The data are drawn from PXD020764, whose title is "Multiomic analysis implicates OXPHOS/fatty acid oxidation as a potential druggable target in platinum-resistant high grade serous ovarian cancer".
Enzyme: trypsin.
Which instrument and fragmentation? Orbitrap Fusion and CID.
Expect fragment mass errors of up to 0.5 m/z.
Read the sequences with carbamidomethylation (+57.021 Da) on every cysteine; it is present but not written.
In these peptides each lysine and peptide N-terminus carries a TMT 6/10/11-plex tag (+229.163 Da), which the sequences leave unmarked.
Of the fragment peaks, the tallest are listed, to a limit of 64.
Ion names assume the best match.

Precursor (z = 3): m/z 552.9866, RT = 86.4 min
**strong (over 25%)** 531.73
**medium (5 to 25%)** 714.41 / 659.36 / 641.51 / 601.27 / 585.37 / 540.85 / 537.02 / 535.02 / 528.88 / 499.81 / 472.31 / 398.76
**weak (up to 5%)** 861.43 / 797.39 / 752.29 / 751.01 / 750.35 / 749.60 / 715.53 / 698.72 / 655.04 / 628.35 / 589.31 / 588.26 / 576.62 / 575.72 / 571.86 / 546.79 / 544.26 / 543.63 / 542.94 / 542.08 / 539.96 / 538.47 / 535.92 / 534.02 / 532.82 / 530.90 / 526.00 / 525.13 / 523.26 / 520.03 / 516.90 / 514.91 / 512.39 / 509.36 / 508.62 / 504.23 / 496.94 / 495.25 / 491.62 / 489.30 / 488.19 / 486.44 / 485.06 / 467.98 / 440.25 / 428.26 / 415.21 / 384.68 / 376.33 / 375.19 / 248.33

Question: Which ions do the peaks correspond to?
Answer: 375.19 y3, 488.19 y4, 601.27 y5, 714.41 y6, 861.43 y7, 499.81 y8^2+, 415.21 b2, 659.36 b4, 398.76 b5^2+, 472.31 b6^2+, 528.88 b7^2+, 585.37 b8^2+, 495.25 b3-NH3, 715.53 y6 isotope

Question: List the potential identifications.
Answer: GQPFHM[Oxidation]LLLLSR
ID confidence: 99%

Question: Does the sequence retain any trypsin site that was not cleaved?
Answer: There are none.

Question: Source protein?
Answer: Protein-glutamine gamma-glutamyltransferase K (TGM1, P22735), residues 144 to 155.